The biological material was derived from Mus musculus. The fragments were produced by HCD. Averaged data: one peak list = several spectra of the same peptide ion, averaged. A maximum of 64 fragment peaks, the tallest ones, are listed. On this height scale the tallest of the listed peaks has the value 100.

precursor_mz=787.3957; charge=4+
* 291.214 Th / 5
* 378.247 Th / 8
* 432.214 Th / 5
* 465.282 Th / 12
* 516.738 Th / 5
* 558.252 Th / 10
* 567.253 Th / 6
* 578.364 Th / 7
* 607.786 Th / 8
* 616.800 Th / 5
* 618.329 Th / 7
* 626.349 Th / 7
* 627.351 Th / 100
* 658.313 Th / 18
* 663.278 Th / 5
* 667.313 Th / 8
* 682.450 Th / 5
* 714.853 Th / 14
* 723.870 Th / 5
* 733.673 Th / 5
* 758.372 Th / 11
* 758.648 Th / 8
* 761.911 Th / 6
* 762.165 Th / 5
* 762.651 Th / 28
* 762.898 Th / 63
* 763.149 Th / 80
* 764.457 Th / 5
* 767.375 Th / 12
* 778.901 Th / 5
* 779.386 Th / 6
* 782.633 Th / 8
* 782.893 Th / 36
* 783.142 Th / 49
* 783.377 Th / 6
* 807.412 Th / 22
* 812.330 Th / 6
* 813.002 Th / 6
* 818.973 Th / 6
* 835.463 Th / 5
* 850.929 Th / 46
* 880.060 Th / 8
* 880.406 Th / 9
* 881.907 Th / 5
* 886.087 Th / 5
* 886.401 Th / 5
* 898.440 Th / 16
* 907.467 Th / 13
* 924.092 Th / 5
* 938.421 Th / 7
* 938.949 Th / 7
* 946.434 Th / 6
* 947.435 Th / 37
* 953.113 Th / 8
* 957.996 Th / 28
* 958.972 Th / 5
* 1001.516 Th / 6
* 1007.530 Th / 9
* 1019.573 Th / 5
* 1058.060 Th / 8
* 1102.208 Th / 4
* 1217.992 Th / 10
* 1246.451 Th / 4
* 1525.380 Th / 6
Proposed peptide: (itraq4)-SQS(ph)LPHSATVTLSGTSDPHALADSALSK(itraq4) [55%]; (itraq4)-SQSLPHS(ph)ATVTLSGTSDPHALADSALSK(itraq4) [30%]; (itraq4)-S(ph)QSLPHSATVTLSGTSDPHALADSALSK(itraq4) [10%]
Protein's organism: Mus musculus
Peak annotations (first sequence): y1 291.214, y2 378.247, y7 835.463, y9 1019.573, y11++ 627.351, y14++ 778.901, y15++ 807.412, y16++ 850.929, y17++ 907.467, y18++ 957.996, y19++ 1007.530, y20++ 1058.060, b8++ 516.738, b9++ 567.253, b10++ 616.800, b11++ 667.313, b12++ 723.870, b13++ 767.375, b17++ 947.435, b20+++ 733.673, b25+++ 886.087, b9-H2O++ 558.252, b10-H2O++ 607.786, b11-H3PO4++ 618.329, b11-H2O++ 658.313, b12-H2O++ 714.853, b17-H3PO4++ 898.440, b17-H2O++ 938.421, precursor-H3PO4++++ 762.898, precursor-H2O++++ 782.893, precursor-NH3++++ 783.142, precursor-H3PO4++++ isotope 763.149